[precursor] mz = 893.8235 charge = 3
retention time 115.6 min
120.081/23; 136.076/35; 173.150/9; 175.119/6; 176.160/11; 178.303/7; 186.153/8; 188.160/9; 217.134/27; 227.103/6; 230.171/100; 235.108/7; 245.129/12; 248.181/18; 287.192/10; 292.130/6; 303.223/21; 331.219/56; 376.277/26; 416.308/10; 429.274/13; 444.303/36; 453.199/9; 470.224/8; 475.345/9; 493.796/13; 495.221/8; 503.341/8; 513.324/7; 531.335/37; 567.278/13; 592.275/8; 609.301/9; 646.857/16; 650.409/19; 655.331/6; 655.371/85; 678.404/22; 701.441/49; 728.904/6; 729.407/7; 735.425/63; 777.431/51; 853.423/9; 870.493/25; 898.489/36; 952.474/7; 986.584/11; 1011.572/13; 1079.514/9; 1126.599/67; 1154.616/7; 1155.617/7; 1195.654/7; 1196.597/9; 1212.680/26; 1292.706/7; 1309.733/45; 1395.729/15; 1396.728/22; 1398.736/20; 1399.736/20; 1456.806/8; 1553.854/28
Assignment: (tmt)-TLSFGYLDPFPPEERPEVK(tmt)
Estimated probability: 99%
Modified residues: a TMT 6/10/11-plex tag on the N-terminus and a TMT 6/10/11-plex tag on K19 | Error: +4.7 ppm | Share of listed intensity explained: 81% | Cleavages seen: 16 of 18 | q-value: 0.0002 | Order not fixed by the main ion series: P12-E13, P16-E17
Interpreted peaks: imm F 120.081 | imm Y 136.076 | int(PF-CO) 217.134 | int(PE) 227.103 | tag ion 230.171 | int(SF) 235.108 | int(PF) 245.129 | int(SFG) 292.130 | a1 303.223 | b1 331.219 | y1 376.277 | a2 416.308 | y5^2 429.274 | b2 444.303 | int(PPEE) 453.199 | y2 475.345 | y6^2 493.796 | a3 503.341 | b3-H2O 513.324 | b3 531.335 | int(PPEER) 609.301 | y9-NH3^2 646.857 | a4 650.409 | y9^2 655.371 | b4 678.404 | y4 701.441 | y10^2 728.904 | y10^2 iso1 729.407 | b5 735.425 | y11^2 777.431 | a6 870.493 | b6 898.489 | y6 986.584 | b7 1011.572 | b8 1126.599 | y8-NH3 1195.654 | y8 1212.680 | y9-NH3 1292.706 | y9 1309.733 | y10 1456.806 | y11 1553.854

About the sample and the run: The origin of the sample is Mus musculus. The sample: material: spinal cord, Triton X-100 insoluble fraction; extract: 0.5% Triton X-100 insoluble fraction. Proteins were subjected to digestion with trypsin. Spectrometer: Orbitrap Fusion Lumos.